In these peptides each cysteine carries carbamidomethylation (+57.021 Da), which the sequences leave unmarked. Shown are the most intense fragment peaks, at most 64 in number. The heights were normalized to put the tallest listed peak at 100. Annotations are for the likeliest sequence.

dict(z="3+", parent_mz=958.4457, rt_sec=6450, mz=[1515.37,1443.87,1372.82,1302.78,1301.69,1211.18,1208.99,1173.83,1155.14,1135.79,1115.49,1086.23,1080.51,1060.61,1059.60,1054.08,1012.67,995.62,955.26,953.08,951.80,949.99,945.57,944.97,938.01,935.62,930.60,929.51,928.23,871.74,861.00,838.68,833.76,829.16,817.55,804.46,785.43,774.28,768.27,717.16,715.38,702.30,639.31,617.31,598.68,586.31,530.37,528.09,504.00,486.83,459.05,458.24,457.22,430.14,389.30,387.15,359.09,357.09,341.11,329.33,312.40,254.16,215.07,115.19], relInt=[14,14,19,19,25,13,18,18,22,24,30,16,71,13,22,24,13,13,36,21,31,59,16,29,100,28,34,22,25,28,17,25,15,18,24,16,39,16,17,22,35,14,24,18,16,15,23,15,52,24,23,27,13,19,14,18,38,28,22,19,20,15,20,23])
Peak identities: 254.16 -> b3-H2O; 387.15 -> b4; 458.24 -> b5; 530.37 -> y9++; 715.38 -> b7; 930.60 -> y8; 1059.60 -> y9; 1060.61 -> y9 iso1; 1080.51 -> y20++; 1115.49 -> y21++; 1208.99 -> y22++; 1301.69 -> y11; 1302.78 -> y11 iso1; 1372.82 -> y12; 1443.87 -> y13
Putative peptide: GDVDAWAGLDPMMAAAEIESGDVLFHR (confidence 90%)
Modified residues: none | Chemical formula: C125H189N33O41S2 | Explained intensity: 25% | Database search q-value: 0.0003 | Residues whose order the peaks leave open: G1-D4, G8-A14, E17-I18, S20-R27

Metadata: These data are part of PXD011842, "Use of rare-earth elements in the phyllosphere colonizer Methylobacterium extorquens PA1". The sample analysed here came from Methylorubrum extorquens PA1. The digestion used trypsin. Run on Orbitrap Fusion, fragmented with HCD. Low-resolution MS/MS; allow 0.5 m/z on fragment masses.